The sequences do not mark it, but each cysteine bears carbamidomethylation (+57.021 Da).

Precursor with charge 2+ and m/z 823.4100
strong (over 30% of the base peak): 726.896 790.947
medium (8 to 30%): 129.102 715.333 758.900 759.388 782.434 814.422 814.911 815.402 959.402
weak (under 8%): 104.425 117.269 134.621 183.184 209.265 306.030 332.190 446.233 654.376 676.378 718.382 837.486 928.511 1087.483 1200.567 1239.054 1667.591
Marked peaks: y1-18 (129.102) | y3 (332.190) | y4 (446.233) | b6 (715.333) | b8 (959.402) | b9 (1087.483) | b10 (1200.567)
Peptide: RENLSDEDKLNNAK, probability 90%
Precursor error: -0.8 ppm; Intensity explained: 19%; Bonds covered: 5 of 13; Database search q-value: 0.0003; Neutral mass: 1644.805 Da; Order not shown by the fragments: R1-D6, E7-D8, N12-K14

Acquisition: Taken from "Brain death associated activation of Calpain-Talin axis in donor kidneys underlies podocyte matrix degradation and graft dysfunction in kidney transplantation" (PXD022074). The analysed material came from Homo sapiens. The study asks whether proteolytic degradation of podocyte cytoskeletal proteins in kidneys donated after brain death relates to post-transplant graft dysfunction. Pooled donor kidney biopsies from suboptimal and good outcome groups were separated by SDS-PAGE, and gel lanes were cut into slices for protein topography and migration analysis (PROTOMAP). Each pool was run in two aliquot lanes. Conditions of this sample: run type: fraction series; material: kidney cortex biopsy, pooled; fraction: gel slice 10. The peptides result from digestion with trypsin. The instrument was Q Exactive HF.